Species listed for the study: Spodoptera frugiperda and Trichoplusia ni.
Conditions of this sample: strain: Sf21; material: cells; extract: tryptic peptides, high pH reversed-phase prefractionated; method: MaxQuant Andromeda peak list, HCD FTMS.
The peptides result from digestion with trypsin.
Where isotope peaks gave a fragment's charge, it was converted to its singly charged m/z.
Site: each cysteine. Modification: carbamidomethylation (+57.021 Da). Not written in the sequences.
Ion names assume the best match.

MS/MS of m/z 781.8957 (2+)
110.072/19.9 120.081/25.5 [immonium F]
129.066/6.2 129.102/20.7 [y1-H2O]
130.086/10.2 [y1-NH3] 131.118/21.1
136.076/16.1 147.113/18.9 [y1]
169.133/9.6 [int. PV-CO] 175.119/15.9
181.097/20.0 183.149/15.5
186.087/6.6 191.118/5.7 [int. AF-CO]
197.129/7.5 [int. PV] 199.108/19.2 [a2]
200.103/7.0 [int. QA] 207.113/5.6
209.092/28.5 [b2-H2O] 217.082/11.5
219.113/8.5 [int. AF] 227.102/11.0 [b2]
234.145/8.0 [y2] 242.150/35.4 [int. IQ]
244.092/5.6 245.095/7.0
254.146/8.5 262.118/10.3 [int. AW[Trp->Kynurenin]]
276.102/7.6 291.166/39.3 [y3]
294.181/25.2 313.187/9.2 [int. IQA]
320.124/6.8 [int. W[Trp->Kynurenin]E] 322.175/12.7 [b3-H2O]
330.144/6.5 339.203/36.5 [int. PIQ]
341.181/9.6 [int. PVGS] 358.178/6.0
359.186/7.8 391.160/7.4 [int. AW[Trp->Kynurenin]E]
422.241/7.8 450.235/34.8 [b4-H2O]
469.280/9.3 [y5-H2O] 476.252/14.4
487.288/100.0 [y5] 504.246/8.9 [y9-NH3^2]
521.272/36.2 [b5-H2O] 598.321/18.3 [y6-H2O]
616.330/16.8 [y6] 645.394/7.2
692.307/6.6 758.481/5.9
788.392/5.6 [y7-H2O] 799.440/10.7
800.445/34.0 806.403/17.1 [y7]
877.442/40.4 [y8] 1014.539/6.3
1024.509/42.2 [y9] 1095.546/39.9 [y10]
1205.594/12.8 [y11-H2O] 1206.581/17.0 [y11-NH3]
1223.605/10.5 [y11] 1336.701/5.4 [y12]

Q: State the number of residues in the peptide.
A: It contains 14 residues.

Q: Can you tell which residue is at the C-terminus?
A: Lysine, symbol K.

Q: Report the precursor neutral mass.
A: From (m/z − 1.00728) × 2 we get 1561.777 Da.

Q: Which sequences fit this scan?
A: EPIQAFAW[Trp->Kynurenin]EPVGSK [90%]

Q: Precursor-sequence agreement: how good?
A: Taking 781.8961 as the calculated m/z, the error equals -0.5 ppm.

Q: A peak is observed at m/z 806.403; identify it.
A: The ion y7 gives the peak at m/z 806.403; it corresponds to the last 7 residues (WEPVGSK), charge 1+.